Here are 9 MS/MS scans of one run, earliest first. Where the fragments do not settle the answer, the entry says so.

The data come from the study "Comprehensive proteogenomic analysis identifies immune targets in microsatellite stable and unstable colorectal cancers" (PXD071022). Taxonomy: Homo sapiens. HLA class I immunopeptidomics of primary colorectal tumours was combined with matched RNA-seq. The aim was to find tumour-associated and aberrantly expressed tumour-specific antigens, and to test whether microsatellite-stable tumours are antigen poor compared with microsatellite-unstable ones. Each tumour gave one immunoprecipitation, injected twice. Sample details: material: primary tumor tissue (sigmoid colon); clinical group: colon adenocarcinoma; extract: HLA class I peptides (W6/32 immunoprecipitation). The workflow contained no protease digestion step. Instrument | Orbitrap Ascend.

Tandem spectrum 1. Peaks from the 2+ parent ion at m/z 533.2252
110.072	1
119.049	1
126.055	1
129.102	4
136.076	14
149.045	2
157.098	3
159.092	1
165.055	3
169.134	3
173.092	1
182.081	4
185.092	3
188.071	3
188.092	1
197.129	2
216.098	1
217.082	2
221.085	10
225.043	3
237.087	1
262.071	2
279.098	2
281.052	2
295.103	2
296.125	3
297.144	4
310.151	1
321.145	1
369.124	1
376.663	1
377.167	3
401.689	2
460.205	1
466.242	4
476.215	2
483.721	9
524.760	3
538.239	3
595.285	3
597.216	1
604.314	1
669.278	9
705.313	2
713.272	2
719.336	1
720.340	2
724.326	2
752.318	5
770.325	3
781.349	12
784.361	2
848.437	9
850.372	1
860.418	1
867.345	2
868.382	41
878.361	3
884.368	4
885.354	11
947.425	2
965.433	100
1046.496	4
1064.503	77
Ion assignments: 182.081 [y1+ +Y], 296.125 [y2+ +N], 173.092 [b2+ +TA], 310.151 [b3+ +H], 538.239 [b5+ +NN], 669.278 [b6+ +M], 770.325 [b7+ +T], 884.368 [b8+ +N], 279.098 [y2-NH3+], 752.318 [b7-H2O+], 376.663 [b7-H2O++], 867.345 [b8-NH3+], 110.072 [Imm-H], 136.076 [Imm-Y]
Peptide candidates:
1) TAHNNMTNY (prob. 90%)
Protein match: ATP-dependent RNA helicase A (DHX9, Q08211)
Order taken from the database: T1-A2
Likely interfering peptide: SEKDKPSSW, charge 2, m/z 532.26; its peaks: 217.082 [b2+], 460.205 [b4+], 476.215 [y4+], 604.314 [y5+], 719.336 [y6+]

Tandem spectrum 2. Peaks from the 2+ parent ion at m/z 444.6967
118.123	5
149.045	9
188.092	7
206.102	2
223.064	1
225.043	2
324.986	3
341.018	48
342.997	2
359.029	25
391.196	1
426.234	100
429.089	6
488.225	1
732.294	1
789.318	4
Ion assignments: 488.225 [y5+], 732.294 [y7+ +DE], 789.318 [y8+ +G]
Peptide candidates:
1) VGDEGAGHF (prob. 90%)
Protein match: 6-phosphogluconate dehydrogenase, decarboxylating (PGD, P52209)
Order taken from the database: D3-E4, G5-F9

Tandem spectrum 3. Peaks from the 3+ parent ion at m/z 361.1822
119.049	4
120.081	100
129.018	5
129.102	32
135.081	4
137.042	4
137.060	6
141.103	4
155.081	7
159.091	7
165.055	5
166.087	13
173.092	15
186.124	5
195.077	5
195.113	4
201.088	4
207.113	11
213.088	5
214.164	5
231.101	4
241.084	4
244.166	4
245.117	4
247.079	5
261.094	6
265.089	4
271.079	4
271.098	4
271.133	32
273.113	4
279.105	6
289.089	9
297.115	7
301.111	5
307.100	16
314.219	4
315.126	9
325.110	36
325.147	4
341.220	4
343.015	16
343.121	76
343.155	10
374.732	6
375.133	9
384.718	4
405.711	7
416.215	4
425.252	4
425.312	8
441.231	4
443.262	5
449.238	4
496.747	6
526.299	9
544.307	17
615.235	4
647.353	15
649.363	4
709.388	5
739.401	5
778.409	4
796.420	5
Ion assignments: 647.353 [y5+], 405.711 [y6++ +Y], 441.231 [y7++ +A], 201.088 [b2+ +AE], 496.747 [y8-H2O++], 173.092 [a2+], 159.091 [Imm-W]
Peptide candidates:
1) AEAYGKKEW (prob. 90%)
Protein match: 5'-nucleotidase domain-containing protein 1 (NT5DC1, Q5TFE4)
Order taken from the database: A1-E2, G5-W9

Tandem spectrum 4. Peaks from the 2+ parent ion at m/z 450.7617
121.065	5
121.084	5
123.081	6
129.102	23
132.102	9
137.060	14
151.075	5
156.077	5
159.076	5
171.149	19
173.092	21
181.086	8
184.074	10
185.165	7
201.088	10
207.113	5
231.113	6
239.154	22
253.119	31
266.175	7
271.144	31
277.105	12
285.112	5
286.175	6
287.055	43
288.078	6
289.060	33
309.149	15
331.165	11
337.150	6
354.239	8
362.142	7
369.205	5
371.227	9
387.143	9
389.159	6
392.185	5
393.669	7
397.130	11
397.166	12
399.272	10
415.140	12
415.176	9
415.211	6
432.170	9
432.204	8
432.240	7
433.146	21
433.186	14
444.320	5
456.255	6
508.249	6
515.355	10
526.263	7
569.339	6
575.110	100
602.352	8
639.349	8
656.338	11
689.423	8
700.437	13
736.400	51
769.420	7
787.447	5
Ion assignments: 132.102 [y1+ +L], 444.320 [y4+ +KAL], 515.355 [y5+ +A], 700.437 [y7+ +NA], 201.088 [b2+ +AE], 656.338 [b7+], 769.420 [b8+ +L], 173.092 [a2+]
Peptide candidates:
1) AENAAKALL (prob. 85%)
Protein match: Colorectal mutant cancer protein (MCC, P23508)
Order taken from the database: A1-E2, N3-A4, K6-A7

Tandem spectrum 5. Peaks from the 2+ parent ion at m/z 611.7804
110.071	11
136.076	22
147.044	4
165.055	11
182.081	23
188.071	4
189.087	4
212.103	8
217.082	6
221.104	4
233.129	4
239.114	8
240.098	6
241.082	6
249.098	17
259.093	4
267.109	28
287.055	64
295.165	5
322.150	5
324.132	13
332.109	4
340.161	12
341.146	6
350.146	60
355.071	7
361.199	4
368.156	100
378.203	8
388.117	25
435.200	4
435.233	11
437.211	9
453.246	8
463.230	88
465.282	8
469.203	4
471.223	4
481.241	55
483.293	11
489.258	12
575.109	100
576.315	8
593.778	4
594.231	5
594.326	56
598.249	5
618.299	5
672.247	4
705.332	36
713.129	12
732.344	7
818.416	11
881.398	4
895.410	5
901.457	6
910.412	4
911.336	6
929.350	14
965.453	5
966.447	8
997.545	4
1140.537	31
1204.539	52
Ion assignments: 361.199 [y2+ +RW], 489.258 [y3+ +Q], 618.299 [y4+ +E], 705.332 [y5+ +S], 818.416 [y6+ +I], 965.453 [y7+ +M(ox)], 901.457 [y7-CH4SO+], 240.098 [b2-H2O+], 241.082 [b2-NH3+], 341.146 [b3-CH4SO+], 388.117 [b3-NH3+]
Peptide candidates:
1) QEM(ox)ISEQRW (prob. 90%)
Protein match: E3 ubiquitin-protein ligase LRSAM1 (LRSAM1, Q6UWE0)
Order taken from the database: Q1-E2, R8-W9

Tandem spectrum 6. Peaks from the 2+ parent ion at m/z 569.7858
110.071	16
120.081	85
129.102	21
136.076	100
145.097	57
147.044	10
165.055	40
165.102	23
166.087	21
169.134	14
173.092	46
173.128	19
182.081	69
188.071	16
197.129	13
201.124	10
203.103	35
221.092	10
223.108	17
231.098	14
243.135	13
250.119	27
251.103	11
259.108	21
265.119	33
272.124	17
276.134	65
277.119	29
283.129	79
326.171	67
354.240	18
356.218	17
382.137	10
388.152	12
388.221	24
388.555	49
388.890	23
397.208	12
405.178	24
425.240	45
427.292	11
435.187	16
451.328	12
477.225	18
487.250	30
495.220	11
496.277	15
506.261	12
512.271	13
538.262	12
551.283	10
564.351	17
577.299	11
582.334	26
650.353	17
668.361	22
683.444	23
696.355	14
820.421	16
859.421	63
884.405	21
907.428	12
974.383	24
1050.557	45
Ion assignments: 182.081 [y1+ +Y], 283.129 [y2+ +T], 173.092 [b2+ +TA], 668.361 [b7+], 265.119 [y2-H2O+], 551.283 [b6-H2O+], 650.353 [b7-H2O+], 145.097 [a2+], 326.171 [internal PVE], 397.208 [internal APVE], 425.240 [internal PVEV], 512.271 [internal PVEVS], 136.076 [Imm-Y]
Peptide candidates:
1) TAAPVEVSTTY (prob. 90%)
Protein match: Mucin-12 (MUC12, Q9UKN1)
Order taken from the database: T1-A2, A3-V7, S8-T9

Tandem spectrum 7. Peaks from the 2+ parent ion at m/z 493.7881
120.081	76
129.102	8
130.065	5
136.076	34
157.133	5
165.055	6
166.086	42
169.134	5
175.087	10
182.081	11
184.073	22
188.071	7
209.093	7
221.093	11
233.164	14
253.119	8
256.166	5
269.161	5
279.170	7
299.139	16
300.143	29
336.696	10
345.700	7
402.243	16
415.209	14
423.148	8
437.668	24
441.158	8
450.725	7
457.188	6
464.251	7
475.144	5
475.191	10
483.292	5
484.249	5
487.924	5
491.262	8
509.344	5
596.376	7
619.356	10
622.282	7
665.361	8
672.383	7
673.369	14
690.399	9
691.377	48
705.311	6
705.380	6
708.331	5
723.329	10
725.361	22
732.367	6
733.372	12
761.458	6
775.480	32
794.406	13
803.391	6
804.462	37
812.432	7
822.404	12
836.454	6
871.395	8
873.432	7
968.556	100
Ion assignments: 166.086 [y1+ +F], 279.170 [y2+ +I], 761.458 [y7+], 209.093 [b2-NH3+], 491.262 [b5-H2O+], 619.356 [b6-H2O+], 690.399 [b7-H2O+], 691.377 [b7-NH3+], 345.700 [b7-H2O++], 804.462 [b8-NH3+], 402.243 [b8-H2O++], 509.344 [internal PVKAI], 120.081 [Imm-F]
Peptide candidates:
1) QPSPVKAIF (prob. 70%)

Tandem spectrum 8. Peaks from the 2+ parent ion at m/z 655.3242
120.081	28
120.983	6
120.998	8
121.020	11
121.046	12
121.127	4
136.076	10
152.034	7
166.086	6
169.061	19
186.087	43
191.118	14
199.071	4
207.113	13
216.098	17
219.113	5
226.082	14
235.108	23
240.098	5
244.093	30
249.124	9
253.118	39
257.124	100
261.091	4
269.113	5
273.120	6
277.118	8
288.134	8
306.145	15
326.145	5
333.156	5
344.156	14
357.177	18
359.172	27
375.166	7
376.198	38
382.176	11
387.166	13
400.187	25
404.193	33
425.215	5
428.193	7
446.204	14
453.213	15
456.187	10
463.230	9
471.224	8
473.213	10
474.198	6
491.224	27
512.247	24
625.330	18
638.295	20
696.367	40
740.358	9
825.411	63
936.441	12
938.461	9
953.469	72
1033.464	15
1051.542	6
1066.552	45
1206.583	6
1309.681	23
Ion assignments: 269.113 [y2+ +SY], 425.215 [y3+ +R], 512.247 [y4+ +S], 625.330 [y5+ +L], 696.367 [y6+ +A], 825.411 [y7+ +E], 953.469 [y8+ +Q], 1066.552 [y9+ +I], 244.093 [b2+ +NE], 357.177 [b3+ +I], 936.441 [y8-NH3+], 226.082 [b2-H2O+], 216.098 [a2+], 136.076 [Imm-Y]
Peptide candidates:
1) NEIQEALSRSY (prob. 99%)
Protein match: Charged multivesicular body protein 5 (CHMP5, Q9NZZ3)
Order taken from the database: N1-E2, S10-Y11

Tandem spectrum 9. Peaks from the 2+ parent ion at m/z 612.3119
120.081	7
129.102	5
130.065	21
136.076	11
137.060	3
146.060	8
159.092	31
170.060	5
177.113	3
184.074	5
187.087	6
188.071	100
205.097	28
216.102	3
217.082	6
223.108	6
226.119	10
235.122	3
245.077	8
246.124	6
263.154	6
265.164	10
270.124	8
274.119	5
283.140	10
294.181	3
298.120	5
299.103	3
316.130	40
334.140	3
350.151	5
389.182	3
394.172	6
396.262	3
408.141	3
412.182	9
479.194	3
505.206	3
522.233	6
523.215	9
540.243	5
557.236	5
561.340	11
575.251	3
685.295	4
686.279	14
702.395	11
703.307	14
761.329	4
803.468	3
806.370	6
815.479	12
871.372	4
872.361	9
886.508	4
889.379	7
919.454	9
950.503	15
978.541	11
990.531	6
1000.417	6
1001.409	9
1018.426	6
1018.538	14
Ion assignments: 294.181 [y2+ +KF], 561.340 [y5+ +PGL], 803.468 [y7+ +EL], 950.503 [y8+ +M(ox)], 274.119 [b2+ +SW], 886.508 [y8-CH4SO+], 246.124 [a2+], 120.081 [Imm-F], 159.092 [Imm-W]
Peptide candidates:
1) SWM(ox)ELPGLKF (prob. 65%)
2) WSLLDKFEW (prob. 5%)
Likely interfering peptide: DEYIERLVW, charge 2, m/z 611.81; its peaks: 205.097 [y1+], 245.077 [b2+], 408.141 [b3+], 702.395 [y5+], 806.370 [b6+], 815.479 [y6+], 919.454 [b7+], 978.541 [y7+]